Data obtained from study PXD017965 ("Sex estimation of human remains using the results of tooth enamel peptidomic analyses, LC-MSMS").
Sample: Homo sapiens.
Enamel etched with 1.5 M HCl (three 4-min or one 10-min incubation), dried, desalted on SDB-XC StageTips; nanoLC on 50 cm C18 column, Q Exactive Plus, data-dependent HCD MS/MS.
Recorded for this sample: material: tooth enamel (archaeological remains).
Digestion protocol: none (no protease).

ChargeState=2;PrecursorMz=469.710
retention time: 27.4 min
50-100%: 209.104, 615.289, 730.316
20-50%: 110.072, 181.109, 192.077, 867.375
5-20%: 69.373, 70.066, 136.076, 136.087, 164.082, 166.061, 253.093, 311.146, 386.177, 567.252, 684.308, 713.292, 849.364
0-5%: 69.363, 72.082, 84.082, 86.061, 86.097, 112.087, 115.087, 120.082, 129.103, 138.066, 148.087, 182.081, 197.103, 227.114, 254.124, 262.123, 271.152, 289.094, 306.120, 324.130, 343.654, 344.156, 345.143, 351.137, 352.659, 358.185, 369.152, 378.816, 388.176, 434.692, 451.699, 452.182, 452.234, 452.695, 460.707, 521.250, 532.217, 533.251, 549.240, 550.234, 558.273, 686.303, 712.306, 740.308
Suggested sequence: AHDGGRYY
Probability: 99%
Other possibilities: -
Modifications: none | Calculated monoisotopic mass: 937.4042 Da | Cleavages seen: 6 of 7 | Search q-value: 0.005 | From protein: Collagen alpha-1(I) chain (COL1A1, P02452) | Location: 1209-1216
Fragment ions: 110.072 imm. H, 112.087 imm. R-NH3, 136.076 imm. Y, 181.109 a2, 182.081 y1, 209.104 b2, 253.093 int HD, 271.152 int GGR, 306.120 b3-H2O, 324.130 b3, 345.143 y2, 386.177 int DGGR, 460.707 precursor-H2O++, 558.273 y4, 615.289 y5, 712.306 y6-H2O, 713.292 y6-NH3, 730.316 y6, 740.308 b7-NH3, 849.364 y7-H2O, 867.375 y7